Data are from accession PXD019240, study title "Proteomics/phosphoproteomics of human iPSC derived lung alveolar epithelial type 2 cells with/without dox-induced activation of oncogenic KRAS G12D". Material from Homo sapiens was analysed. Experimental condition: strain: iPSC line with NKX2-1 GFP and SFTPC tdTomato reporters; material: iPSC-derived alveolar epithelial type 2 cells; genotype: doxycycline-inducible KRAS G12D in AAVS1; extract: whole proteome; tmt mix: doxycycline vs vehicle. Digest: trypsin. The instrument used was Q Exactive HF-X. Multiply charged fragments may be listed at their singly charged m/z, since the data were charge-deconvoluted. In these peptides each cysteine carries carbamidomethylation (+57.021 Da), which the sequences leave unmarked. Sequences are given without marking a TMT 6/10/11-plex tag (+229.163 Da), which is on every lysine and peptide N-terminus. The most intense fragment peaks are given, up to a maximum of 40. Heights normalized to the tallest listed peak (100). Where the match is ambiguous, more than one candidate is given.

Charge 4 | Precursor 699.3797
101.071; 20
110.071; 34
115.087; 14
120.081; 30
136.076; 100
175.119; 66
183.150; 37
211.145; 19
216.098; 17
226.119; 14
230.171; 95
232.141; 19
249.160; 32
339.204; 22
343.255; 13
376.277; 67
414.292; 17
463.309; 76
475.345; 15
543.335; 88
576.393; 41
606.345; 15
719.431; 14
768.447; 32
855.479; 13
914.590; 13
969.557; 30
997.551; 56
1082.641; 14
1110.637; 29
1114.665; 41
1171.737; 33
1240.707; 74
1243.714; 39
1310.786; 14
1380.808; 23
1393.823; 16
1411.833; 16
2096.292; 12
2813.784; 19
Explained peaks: [(230.171, "tag ion"), (175.119, "y1"), (1114.665, "b6"), (120.081, "imm. F"), (101.071, "imm. Q"), (1411.833, "b9"), (1393.823, "b9-H2O"), (1310.786, "b8")]
Sequence: QVEGKNPVTIFSLATNEM(+15.99)WR
Assignment confidence: 60%